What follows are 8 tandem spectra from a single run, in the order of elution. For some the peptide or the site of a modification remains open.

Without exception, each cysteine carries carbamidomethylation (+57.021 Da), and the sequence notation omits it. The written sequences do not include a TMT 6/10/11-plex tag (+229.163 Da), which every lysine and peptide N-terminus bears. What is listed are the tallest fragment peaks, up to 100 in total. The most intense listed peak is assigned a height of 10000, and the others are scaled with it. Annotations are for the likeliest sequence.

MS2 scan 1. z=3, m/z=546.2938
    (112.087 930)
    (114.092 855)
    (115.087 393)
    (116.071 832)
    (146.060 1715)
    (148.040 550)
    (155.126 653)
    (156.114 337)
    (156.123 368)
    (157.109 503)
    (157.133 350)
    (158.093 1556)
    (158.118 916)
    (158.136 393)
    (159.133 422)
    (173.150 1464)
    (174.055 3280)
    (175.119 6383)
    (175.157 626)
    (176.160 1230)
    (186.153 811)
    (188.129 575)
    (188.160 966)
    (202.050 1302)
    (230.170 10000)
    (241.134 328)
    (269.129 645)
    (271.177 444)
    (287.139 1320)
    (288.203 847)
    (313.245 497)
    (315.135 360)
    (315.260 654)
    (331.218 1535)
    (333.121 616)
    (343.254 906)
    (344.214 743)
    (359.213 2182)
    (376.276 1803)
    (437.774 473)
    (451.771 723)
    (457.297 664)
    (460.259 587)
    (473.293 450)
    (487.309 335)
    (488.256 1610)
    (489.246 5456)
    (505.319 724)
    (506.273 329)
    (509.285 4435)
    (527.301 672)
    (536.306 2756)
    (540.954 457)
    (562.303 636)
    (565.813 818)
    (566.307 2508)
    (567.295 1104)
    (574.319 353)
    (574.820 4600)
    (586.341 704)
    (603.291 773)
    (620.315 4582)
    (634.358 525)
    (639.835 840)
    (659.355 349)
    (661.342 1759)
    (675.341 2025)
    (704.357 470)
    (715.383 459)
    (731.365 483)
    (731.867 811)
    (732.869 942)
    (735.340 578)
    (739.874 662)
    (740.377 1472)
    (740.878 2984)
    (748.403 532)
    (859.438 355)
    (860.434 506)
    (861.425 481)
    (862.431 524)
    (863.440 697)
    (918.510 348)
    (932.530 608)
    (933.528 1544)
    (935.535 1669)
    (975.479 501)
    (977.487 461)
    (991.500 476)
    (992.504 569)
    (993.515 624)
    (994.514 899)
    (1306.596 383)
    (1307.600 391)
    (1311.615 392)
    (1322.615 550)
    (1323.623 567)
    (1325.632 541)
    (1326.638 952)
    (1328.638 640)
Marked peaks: 175.119 y1; 288.203 y2; 506.273 y3; 620.315 y4; 735.340 y5; 639.835 y8++; 359.213 b1; 488.256 b2; 451.771 b4++; 509.285 b5++; 566.307 b6++; 675.341 b7++; 157.109 y1-H2O; 158.093 y1-NH3; 271.177 y2-NH3; 489.246 y3-NH3; 603.291 y4-NH3; 331.218 a1; 460.259 a2; 659.355 int EGKD; 112.087 imm(R-NH3); 230.170 tag ion
Top candidate: EEGKDNW(diox)IR, strong, 90%
Formula: C65[13C]8H115N17[15N]2O23

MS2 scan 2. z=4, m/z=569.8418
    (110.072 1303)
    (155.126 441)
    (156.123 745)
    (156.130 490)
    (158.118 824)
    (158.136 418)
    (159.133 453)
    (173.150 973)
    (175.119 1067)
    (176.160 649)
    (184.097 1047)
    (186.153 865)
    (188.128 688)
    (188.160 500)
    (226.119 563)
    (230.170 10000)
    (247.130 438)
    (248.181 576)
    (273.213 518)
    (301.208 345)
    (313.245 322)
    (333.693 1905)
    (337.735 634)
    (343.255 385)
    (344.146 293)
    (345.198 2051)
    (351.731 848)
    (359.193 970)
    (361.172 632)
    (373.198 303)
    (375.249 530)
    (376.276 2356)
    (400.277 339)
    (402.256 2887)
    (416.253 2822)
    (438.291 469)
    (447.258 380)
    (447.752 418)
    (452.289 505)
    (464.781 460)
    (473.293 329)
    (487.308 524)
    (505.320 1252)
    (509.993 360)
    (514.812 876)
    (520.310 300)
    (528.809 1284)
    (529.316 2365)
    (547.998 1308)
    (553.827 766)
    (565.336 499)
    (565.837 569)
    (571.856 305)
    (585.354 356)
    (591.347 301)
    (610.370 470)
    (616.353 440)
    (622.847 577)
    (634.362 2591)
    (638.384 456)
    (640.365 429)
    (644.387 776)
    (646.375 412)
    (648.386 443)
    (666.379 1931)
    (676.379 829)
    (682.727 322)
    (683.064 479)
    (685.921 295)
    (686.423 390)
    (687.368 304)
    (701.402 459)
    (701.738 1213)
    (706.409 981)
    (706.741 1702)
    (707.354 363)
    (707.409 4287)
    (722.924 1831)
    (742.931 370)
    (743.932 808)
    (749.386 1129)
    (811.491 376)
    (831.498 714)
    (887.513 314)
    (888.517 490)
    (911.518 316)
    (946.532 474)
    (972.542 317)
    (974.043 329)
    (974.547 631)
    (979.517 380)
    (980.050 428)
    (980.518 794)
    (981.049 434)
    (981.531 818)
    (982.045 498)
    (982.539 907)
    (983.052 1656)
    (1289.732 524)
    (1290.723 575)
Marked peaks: 376.276 y1; 505.320 y2; 634.362 y3; 749.386 y4; 553.827 y5++; 610.370 y6++; 722.924 y8++; 644.387 y10+++; 345.198 b1; 351.731 b2++; 831.498 b3; 416.253 b3++; 464.781 b4++; 528.809 b5++; 585.354 b6++; 547.998 b8+++; 487.308 y2-H2O; 616.353 y3-H2O; 911.518 b4-NH3; 565.336 p-NH3++++; 811.491 int PQLKN(deam); 230.170 tag ion
Top candidate: DKEPQLKN(deam)EEK selected as M+1, strong, 90%
Formula: C89[13C]16H175N19[15N]4O31

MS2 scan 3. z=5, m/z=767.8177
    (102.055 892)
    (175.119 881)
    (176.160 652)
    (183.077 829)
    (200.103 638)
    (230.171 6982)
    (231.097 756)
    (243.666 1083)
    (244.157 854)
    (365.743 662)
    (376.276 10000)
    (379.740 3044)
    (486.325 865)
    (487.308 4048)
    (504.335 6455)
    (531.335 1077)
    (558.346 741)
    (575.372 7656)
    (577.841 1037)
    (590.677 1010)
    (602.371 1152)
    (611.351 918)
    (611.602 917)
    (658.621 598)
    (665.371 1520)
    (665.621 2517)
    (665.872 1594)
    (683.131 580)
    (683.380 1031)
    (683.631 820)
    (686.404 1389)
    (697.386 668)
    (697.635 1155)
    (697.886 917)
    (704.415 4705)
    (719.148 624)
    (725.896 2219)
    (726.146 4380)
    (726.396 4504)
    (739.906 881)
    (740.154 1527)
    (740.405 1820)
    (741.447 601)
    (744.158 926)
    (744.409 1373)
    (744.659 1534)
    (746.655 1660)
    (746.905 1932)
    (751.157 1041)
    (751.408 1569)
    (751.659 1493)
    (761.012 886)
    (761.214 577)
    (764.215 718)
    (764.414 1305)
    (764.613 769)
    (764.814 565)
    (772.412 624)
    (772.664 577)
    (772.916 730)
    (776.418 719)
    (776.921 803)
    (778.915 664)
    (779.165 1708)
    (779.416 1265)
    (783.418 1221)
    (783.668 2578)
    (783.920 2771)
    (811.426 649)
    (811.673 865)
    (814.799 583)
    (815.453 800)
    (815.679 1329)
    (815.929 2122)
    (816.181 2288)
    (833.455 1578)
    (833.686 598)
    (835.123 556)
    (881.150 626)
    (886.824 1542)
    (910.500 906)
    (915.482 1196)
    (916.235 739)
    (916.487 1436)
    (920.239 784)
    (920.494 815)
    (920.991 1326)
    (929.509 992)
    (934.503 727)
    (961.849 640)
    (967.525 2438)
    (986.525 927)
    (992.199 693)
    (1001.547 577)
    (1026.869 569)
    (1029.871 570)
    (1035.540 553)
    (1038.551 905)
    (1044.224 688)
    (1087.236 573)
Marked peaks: 376.276 y1; 504.335 y2; 575.372 y3; 704.415 y4; 833.455 y5; 934.503 y6; 531.335 b3; 602.371 b4; 379.740 b5++; 577.841 b9++; 590.677 b12+++; 814.799 b16+++; 886.824 b18+++; 910.500 b19+++; 929.509 b20+++; 967.525 b21+++; 1044.224 b23+++; 1087.236 b24+++; 486.325 y2-H2O; 487.308 y2-NH3; 244.157 y2-NH3++; 558.346 y3-NH3; 686.404 y4-H2O; 815.453 y5-H2O; 916.487 y6-H2O; 741.447 b5-NH3; 764.215 p-NH3^5; 102.055 imm(E); 230.171 tag ion; 764.414 p-NH3^5 iso1; 764.613 p-NH3^5 iso2; 764.814 p-NH3^5 iso3
Top candidate: TSLARPVAEKEEGEKESEAGNTEEAQK selected as M+1, strong, 90%; or TSLARPVAEKEEGEKESEAGN(deam)TEEAQK, very weak, 5%
Deamidation and a 13C precursor both add about 1 Da.
Formula: C151[13C]16H277N39[15N]4O58

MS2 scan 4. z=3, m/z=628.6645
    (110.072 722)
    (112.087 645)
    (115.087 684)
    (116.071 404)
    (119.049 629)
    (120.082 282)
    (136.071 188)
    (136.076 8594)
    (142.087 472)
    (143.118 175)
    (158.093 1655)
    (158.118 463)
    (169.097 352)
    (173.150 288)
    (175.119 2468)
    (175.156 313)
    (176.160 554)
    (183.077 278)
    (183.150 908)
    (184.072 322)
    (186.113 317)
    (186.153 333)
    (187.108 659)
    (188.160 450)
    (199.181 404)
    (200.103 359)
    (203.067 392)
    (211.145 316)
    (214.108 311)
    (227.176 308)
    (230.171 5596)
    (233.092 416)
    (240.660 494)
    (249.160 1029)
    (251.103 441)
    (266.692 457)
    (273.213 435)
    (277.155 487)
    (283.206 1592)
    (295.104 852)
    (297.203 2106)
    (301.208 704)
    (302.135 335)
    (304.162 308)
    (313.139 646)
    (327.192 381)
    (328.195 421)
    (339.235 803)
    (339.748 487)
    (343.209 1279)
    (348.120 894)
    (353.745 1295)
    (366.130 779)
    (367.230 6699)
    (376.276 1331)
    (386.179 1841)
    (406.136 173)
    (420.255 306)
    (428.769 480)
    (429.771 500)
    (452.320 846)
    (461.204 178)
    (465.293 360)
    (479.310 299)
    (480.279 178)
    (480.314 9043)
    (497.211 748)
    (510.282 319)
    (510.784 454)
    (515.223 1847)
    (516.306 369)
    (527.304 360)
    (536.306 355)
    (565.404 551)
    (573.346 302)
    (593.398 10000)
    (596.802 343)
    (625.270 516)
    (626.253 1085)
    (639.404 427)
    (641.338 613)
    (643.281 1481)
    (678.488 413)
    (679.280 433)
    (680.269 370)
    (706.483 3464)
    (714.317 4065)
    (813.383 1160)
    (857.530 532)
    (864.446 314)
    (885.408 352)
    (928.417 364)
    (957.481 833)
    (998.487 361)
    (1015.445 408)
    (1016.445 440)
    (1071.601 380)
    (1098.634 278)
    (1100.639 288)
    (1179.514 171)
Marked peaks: 175.119 y1; 386.179 y4; 515.223 y5; 643.281 y6; 714.317 y7; 813.383 y8; 928.417 y9; 1015.445 y10; 367.230 b1; 480.314 b2; 240.660 b2++; 593.398 b3; 297.203 b3++; 706.483 b4; 353.745 b4++; 1071.601 b7; 536.306 b7++; 158.093 y1-NH3; 497.211 y5-H2O; 625.270 y6-H2O; 626.253 y6-NH3; 313.139 y6-H2O++; 527.304 b7-H2O++; 339.235 a1; 452.320 a2; 565.404 a3; 678.488 a4; 199.181 int IL-CO; 200.103 int AQ; 203.067 int SD; 227.176 int IL; 233.092 int YS-H2O; 249.160 int IY-CO; 251.103 int YS; 277.155 int IY; 302.135 int SDV; 348.120 int YSD-H2O; 366.130 int YSD; 110.072 imm(H); 112.087 imm(R-NH3); 136.076 imm(Y); 230.171 tag ion; 1016.445 y10 iso1
Top candidate: HILIYSDVAQED(-h2o)GGR, strong, 85%
Formula: C80[13C]4H131N22[15N]O26

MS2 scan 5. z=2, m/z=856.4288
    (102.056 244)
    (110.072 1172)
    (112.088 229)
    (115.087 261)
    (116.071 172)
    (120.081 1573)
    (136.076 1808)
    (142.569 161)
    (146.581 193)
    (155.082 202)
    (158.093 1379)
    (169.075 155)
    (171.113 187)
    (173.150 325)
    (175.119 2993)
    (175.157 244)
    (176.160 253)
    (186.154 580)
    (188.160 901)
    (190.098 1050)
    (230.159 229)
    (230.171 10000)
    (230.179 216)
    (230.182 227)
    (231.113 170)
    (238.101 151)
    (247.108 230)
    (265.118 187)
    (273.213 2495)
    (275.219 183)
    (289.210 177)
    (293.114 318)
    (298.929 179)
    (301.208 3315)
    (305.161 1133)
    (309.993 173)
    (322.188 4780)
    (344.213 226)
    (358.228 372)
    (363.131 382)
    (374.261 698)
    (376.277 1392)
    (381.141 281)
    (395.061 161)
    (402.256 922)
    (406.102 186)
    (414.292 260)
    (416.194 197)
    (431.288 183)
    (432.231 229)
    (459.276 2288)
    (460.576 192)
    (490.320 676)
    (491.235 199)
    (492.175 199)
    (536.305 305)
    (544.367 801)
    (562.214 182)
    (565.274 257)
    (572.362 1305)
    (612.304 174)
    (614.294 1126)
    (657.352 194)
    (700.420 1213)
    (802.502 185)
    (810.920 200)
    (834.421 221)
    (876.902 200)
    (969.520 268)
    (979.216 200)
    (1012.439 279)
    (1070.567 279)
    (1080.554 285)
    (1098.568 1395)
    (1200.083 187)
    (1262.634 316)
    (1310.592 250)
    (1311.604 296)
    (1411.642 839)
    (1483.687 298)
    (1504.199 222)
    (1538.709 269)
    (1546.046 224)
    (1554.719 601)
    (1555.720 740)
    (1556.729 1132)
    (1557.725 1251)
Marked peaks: 175.119 y1; 322.188 y2; 614.294 y4; 1012.439 y8; 1310.592 y11; 1411.642 y12; 301.208 b1; 402.256 b2; 459.276 b3; 572.362 b4; 700.420 b5; 969.520 b8; 1098.568 b9; 158.093 y1-NH3; 305.161 y2-NH3; 1080.554 b9-H2O; 273.213 a1; 374.261 a2; 544.367 a4; 1070.567 a9; 171.113 int GL; 265.118 int EY-CO; 293.114 int EY; 102.056 imm(E); 112.088 imm(R-NH3); 120.081 imm(F); 136.076 imm(Y); 230.171 tag ion; 1311.604 y11 iso1
Top candidate: ATGLQEGT(-h2o)EYEFR, weak, 40%; or ATGLQE(-h2o)GTEYEFR, very weak, 30%; or ATGLQEGTE(-h2o)YEFR, very weak, 15%
Positional isomers that this scan does not fully resolve.

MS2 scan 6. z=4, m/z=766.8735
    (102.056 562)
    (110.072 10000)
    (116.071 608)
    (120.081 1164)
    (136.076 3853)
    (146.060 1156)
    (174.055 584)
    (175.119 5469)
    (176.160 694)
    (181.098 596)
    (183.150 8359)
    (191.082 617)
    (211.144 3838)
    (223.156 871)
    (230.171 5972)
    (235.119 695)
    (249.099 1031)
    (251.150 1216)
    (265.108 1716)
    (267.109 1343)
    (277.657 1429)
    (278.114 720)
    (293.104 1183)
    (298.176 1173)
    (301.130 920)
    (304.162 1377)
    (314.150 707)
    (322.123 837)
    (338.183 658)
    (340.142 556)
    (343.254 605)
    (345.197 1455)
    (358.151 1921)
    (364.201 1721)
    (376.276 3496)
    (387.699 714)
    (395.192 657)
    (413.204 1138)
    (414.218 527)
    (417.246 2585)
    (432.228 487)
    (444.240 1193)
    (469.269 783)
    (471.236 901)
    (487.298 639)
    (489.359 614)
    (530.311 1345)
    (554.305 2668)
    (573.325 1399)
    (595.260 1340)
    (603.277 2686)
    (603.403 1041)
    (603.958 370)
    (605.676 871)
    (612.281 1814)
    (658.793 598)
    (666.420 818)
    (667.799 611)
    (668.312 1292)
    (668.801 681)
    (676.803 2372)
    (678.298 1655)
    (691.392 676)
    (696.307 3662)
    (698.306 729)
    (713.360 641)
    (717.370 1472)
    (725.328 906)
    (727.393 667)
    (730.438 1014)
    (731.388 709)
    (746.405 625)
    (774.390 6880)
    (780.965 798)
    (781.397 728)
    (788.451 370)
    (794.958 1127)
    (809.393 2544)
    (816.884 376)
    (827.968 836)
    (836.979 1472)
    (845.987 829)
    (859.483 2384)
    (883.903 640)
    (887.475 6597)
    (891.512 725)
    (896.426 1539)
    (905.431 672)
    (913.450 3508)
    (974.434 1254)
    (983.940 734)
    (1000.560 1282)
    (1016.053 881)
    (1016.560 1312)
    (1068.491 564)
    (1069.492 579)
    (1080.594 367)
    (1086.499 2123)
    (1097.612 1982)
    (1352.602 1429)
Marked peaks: 175.119 y1; 304.162 y2; 417.246 y3; 554.305 y4; 277.657 y4++; 717.370 y5; 774.390 y6; 387.699 y6++; 887.475 y7; 444.240 y7++; 1000.560 y8; 1097.612 y9; 345.197 b1; 432.228 b2; 883.903 b13++; 1080.594 y9-NH3; 414.218 b2-H2O; 668.801 b9-H2O++; 298.176 int PLS; 358.151 int GYH; 413.204 int PLSD; 471.236 int LGYH; 102.056 imm(E); 110.072 imm(H); 136.076 imm(Y); 230.171 tag ion
Top candidate: DSM(ox)TISWHEPLSDGGSPILGYHIER and a sodium ion in place of a proton (+21.982 Da), position not fixed by the fragments, moderate, 75%; or DSMTISW(ox)HEPLSDGGSPILGYHIER + a sodium ion in place of a proton (+21.982 Da) (site open), very weak, 10%
Positional isomers that this scan does not fully resolve.

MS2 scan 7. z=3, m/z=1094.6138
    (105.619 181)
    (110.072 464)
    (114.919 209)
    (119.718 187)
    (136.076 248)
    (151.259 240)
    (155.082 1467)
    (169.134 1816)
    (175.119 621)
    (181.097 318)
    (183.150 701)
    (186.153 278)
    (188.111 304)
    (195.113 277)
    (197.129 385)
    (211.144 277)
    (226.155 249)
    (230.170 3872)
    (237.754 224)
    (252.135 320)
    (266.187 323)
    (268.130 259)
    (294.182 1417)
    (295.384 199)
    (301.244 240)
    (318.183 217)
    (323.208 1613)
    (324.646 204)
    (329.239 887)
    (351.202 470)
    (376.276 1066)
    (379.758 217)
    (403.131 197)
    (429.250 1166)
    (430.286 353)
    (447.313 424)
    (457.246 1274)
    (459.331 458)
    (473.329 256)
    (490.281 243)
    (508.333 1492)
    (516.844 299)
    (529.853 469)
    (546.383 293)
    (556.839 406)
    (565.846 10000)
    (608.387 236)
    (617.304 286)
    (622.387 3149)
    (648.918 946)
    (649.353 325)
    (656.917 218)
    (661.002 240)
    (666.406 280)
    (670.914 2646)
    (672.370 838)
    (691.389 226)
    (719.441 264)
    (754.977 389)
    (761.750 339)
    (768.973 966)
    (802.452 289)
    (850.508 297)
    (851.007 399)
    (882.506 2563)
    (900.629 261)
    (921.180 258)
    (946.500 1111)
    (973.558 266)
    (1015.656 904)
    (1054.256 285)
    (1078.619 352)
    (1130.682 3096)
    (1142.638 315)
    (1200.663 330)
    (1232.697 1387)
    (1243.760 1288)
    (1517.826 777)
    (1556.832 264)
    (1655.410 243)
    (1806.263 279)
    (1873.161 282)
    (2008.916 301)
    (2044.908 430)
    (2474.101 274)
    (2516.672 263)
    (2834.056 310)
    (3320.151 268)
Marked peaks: 175.119 y1; 946.500 y8; 329.239 b1; 430.286 b2; 900.629 b4; 1015.656 b5; 508.333 b5++; 1130.682 b6; 565.846 b6++; 1243.760 b7; 622.387 b7++; 670.914 b8++; 719.441 b9++; 768.973 b10++; 850.508 b11++; 617.304 y5-H2O; 672.370 y6-CH4SO; 882.506 y8-CH4SO; 1078.619 y10-CH4SO; 1232.697 y12-CH4SO; 1517.826 y15-CH4SO; 556.839 b6-H2O++; 301.244 a1; 155.082 int PG; 169.134 int PV-CO; 183.150 int IP-CO; 195.113 int PP; 197.129 int PV; 211.144 int IP; 252.135 int PGP; 294.182 int PPV; 351.202 int PGPV; 457.246 int PPVY; 136.076 imm(Y); 230.170 tag ion; 851.007 b11++ iso1
Top candidate: VTLKDDIPPVYPTSPGPVPITLAM(ox)ER selected as M+1, strong, 95%; or VTLKDDIPPVYPTSPGPVP(ox)ITLAMER selected as M+1, very weak, 5%
Positional isomers that this scan does not fully resolve.
Formula: C144[13C]8H248N32[15N]2O43S

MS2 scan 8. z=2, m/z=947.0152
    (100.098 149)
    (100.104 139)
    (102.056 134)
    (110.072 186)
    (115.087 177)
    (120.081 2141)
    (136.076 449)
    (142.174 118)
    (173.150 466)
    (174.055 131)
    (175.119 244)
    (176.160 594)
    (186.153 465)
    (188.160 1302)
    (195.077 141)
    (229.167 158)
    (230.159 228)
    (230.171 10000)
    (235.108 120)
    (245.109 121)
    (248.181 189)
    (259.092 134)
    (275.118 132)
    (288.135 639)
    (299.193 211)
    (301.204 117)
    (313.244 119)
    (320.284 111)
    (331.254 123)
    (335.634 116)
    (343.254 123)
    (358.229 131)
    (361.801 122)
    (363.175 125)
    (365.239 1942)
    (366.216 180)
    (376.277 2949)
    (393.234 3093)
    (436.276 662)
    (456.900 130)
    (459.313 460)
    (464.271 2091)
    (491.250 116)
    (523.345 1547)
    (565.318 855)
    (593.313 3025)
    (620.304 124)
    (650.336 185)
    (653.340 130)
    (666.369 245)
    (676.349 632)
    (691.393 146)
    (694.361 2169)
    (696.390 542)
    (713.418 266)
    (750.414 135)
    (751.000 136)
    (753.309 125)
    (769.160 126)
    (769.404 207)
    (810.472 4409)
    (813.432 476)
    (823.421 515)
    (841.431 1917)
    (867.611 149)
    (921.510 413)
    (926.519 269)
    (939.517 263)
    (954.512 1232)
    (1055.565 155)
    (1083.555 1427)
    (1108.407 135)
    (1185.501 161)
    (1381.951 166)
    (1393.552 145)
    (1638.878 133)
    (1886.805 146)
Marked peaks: 376.277 y1; 523.345 y2; 713.418 y3; 810.472 y4; 939.517 y5; 393.234 b1; 464.271 b2; 593.313 b3; 694.361 b4; 841.431 b5; 954.512 b6; 1083.555 b7; 696.390 y3-NH3; 921.510 y5-H2O; 676.349 b4-H2O; 823.421 b5-H2O; 365.239 a1; 436.276 a2; 565.318 a3; 666.369 a4; 813.432 a5; 926.519 a6; 1055.565 a7; 288.135 int PW(kyn); 491.250 int ETFL; 102.056 imm(E); 120.081 imm(F); 136.076 imm(Y); 230.171 tag ion
Top candidate: YAETFLEPW(kyn)FK, strong, 90%
Formula: C87[13C]8H135N15[15N]2O23

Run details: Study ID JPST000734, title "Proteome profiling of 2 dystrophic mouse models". The sample under study is from Mus musculus. Sample details: strain: C57BL/6 background; material: tibialis anterior muscle; health: mixed: healthy and Duchenne muscular dystrophy models; time: 80 weeks of age; multiplexed genotypes: wild type, mdx, mdx52 (3 mice each); fraction: IEF fraction 56. Digestion protease: trypsin. How were the spectra acquired? On Q Exactive, using HCD.